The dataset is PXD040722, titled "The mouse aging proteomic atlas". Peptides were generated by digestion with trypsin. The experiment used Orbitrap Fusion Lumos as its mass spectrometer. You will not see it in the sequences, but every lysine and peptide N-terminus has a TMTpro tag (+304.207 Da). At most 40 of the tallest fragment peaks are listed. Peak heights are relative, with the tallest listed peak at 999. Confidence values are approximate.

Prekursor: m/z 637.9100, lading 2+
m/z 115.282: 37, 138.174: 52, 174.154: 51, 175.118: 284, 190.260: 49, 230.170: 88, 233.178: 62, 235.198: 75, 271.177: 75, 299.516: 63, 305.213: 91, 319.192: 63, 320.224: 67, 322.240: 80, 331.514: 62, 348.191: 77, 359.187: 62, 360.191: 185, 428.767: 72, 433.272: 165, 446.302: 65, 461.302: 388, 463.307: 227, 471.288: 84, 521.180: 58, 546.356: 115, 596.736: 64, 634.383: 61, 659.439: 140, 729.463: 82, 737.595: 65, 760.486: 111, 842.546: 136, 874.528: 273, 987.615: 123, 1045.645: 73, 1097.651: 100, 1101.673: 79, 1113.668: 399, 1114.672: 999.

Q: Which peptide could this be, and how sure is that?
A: QLLTNILR
Confidence: secure

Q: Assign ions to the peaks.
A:
y1: 175.118
y2-NH3: 271.177
whole tag: 305.213
b1: 433.272
b2: 546.356
b3: 659.439
y6: 729.463
b4: 760.486
y7: 842.546
b5: 874.528
b6: 987.615

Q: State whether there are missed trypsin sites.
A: There are none.